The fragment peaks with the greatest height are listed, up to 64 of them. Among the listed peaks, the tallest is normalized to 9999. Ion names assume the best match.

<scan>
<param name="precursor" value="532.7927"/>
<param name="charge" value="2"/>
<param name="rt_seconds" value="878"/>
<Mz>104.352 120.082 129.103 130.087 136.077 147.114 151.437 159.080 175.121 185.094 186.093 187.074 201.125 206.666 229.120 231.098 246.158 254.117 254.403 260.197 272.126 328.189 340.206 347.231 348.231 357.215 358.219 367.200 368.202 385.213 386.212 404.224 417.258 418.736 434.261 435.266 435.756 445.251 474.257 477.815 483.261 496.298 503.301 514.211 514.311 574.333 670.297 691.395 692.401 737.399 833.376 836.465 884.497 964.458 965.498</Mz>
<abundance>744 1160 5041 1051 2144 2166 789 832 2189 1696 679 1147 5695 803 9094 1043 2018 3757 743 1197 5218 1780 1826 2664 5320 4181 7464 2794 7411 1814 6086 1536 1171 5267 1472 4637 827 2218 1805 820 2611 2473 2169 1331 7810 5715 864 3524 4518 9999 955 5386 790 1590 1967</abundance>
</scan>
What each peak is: 136.08 [Y immonium]; 175.12 [y1]; 201.13 [a2]; 229.12 [b2]; 246.16 [y2]; 328.19 [b3]; 418.74 [y7^2]; 474.26 [y8-H2O^2]; 483.26 [y8^2]; 503.30 [y4]; 574.33 [y5]; 737.40 [y6]; 836.47 [y7]; 965.50 [y8]
Possible sequences:
#1 VEVYAKEAR - 0.99
Modifications: none | Matched intensity: 36% | Bond coverage: 7 of 8 | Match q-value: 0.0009 | Source protein: Dissimilatory-type sulfite reductase subunit beta (dsrB, A0A4P6HUH6) | Residues: 324-332

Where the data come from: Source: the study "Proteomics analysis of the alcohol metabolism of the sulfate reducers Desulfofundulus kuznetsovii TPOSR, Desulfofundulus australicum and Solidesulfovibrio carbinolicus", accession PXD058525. Recorded for this sample: material: cells; genotype: wild type; treatment: electron donor: ethanol; dose: 20 mM; medium: sulfate basal medium with cobalt and vitamin B12; time: mid-exponential phase. Enzymatic digestion was performed using trypsin. The measurements used Orbitrap Exploris 480 as the mass spectrometer and HCD for fragmentation.